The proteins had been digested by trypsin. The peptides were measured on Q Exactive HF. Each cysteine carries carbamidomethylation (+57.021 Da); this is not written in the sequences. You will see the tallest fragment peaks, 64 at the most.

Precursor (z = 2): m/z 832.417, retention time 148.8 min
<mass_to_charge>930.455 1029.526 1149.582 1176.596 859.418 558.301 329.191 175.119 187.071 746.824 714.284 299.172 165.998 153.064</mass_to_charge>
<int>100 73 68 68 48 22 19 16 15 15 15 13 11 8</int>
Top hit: EGLSTFVASVDQTPGR 99%
Mods: none
Monoisotopic mass: 1662.8213 Da
Backbone bonds with an ion: 8 of 15
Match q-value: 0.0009
Stretches of unproven order: E1-G2, L3-T5, S9-D11, Q12-T13, P14-G15
Identified fragments:
  175.119 y1 +R
  329.191 y3 +PG
  558.301 y5 +QT
  859.418 y8 +SVD
  930.455 y9 +A
  1029.526 y10 +V
  1176.596 y11 +F
  187.071 b2 +EG